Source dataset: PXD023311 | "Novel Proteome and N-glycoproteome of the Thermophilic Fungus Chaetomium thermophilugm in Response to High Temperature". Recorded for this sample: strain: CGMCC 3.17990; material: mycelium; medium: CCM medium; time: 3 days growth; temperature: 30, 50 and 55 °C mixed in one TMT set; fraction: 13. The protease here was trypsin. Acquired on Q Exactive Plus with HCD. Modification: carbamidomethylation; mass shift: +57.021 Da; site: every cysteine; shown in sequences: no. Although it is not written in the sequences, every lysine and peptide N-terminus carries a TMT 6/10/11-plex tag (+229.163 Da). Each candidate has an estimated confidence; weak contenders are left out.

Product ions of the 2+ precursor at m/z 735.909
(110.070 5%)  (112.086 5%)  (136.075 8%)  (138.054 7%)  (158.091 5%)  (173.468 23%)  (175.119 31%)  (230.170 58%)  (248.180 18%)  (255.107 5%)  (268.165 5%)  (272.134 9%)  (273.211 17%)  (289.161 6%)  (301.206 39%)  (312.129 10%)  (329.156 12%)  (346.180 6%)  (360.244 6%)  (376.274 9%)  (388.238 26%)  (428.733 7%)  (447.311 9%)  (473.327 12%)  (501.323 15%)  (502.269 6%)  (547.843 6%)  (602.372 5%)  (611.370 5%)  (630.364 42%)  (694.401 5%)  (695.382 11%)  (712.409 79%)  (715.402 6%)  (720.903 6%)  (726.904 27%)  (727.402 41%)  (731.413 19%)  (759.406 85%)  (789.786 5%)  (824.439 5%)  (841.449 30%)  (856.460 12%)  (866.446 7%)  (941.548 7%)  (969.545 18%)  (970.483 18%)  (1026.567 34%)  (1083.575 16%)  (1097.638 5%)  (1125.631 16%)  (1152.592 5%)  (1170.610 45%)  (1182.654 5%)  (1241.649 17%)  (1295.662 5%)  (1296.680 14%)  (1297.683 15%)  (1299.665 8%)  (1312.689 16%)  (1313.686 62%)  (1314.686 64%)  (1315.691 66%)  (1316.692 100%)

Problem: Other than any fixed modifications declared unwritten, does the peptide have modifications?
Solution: No modifications to list.

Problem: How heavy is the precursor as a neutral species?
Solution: Taking the proton mass 1.00728 off the m/z and then multiplying by 2 gives 1469.803 Da.

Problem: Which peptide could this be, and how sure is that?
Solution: ASLEEPLGVGNR
Confidence: almost certain, 99%

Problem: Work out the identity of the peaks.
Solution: [(112.086, "immonium R-NH3"), (158.091, "y1-NH3"), (175.119, "y1"), (230.170, "whole tag"), (268.165, "int PLG"), (272.134, "y2-NH3"), (273.211, "a1"), (289.161, "y2"), (301.206, "b1"), (329.156, "y3-NH3"), (346.180, "y3"), (360.244, "a2"), (388.238, "b2"), (473.327, "a3"), (501.323, "b3"), (502.269, "y5"), (602.372, "a4"), (630.364, "b4"), (695.382, "y7-NH3"), (712.409, "y7"), (726.904, "precursor-H2O 2+"), (727.402, "precursor-H2O 2+ 13C"), (731.413, "a5"), (759.406, "b5"), (841.449, "y8"), (856.460, "b6"), (941.548, "a7"), (969.545, "b7"), (1026.567, "b8"), (1083.575, "y10"), (1097.638, "a9"), (1125.631, "b9"), (1152.592, "y11-H2O"), (1170.610, "y11"), (1182.654, "b10")]

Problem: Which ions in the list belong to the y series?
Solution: y1, y2, y3, y5, y7, y8, y10 and y11.